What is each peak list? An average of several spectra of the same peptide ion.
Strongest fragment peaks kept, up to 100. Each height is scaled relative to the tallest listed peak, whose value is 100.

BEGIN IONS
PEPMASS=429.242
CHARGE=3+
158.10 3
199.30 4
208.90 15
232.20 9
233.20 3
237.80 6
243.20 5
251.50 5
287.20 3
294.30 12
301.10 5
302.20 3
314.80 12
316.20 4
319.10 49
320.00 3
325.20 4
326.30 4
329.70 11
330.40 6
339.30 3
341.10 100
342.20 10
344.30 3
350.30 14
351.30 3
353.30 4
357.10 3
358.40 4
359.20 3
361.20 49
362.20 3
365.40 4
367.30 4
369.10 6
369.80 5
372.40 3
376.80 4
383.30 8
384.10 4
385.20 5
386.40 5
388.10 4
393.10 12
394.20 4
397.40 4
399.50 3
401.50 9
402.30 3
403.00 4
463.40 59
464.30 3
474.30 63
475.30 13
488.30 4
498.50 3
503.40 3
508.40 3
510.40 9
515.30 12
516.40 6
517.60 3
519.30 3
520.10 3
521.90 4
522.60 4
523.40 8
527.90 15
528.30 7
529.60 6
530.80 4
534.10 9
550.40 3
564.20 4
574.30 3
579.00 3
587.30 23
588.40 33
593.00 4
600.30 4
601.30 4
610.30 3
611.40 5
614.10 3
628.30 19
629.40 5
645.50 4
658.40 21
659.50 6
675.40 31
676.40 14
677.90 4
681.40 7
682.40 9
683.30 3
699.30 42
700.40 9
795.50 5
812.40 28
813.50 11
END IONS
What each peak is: 232.20: y2 +GR; 361.20: y3 +E; 474.30: y4 +L; 587.30: y5 +L; 294.30: y5++; 658.40: y6 +A; 329.70: y6++; 515.30: b5; 628.30: b6 +L; 314.80: b6++; 699.30: b7 +A; 350.30: b7++; 812.40: b8 +L; 463.40: b9++ +L; 527.90: b10++ +E; 341.10: b7-H2O++; 362.20: y3 M+1; 475.30: y4 M+1; 629.40: b6 M+1; 659.50: y6 M+1; 700.40: b7 M+1; 813.50: b8 M+1
Plausible peptides:
* TGENLLALLEGR (prob. 99%)
Chemical formula: C55H96N16O19
Monoisotopic mass: 1284.7038 Da
Intensity explained: 53%
Backbone bonds with an ion: 6 of 11
Protein's organism: Escherichia coli
Order not shown by the fragments: T1-L5, G11-R12

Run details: Sample origin: Escherichia coli. The method of fragmentation was CID. Fragment m/z values are accurate only to about 0.5.